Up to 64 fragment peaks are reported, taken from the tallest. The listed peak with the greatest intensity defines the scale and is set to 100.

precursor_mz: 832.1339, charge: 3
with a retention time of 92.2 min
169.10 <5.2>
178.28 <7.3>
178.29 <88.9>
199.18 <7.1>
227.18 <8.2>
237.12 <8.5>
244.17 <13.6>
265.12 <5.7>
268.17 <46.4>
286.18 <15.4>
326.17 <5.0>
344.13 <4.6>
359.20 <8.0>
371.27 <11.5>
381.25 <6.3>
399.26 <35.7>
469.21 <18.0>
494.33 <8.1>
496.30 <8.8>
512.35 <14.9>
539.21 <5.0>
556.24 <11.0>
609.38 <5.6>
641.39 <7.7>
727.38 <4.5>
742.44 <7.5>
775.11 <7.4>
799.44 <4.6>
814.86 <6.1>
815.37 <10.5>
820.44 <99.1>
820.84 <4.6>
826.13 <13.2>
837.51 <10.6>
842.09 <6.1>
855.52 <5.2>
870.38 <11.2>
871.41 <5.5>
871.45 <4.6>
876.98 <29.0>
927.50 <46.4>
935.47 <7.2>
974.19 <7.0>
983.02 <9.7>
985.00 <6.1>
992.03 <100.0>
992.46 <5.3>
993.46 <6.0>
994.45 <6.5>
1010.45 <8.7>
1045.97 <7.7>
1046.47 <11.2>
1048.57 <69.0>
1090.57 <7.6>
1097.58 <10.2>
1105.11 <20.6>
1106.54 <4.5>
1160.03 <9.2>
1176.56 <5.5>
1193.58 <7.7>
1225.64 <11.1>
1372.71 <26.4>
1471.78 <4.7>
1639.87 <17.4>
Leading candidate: ATLLIETLPAVFQMDEILHALR
Est. probability: 0.99
Not ruled out: none
Modified residues: none; Elemental formula: C114H188N28O32S; Matched intensity: 66%; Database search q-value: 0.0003; Source protein: Malate synthase A (aceB, P08997); Order taken from the database: A1-L3, P9-A10, M14-I17, H19-R22
Fragment assignments: 169.10 (int PA); 199.18 (int LL-28); 227.18 (int LL); 268.17 (b3-18); 286.18 (b3); 371.27 (a4); 381.25 (b4-18); 399.26 (b4); 494.33 (b5-18); 496.30 (y4); 512.35 (b5); 609.38 (y5); 641.39 (b6); 727.38 (y12-18^2+); 742.44 (b7); 820.44 (y14^2+); 826.13 (precursor-18^3+); 837.51 (b8-18); 855.52 (b8); 876.98 (y15^2+); 927.50 (y16^2+); 983.02 (y17-18^2+); 992.03 (y17^2+); 1048.57 (y18^2+); 1097.58 (y9); 1105.11 (y19^2+); 1225.64 (y10); 1372.71 (y11); 1471.78 (y12); 1639.87 (y14)

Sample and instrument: Origin (species): Escherichia coli. Recorded for this sample: fraction: peptide SEC fraction 5. Digestion: trypsin. These are HCD spectra acquired on Orbitrap Fusion Lumos.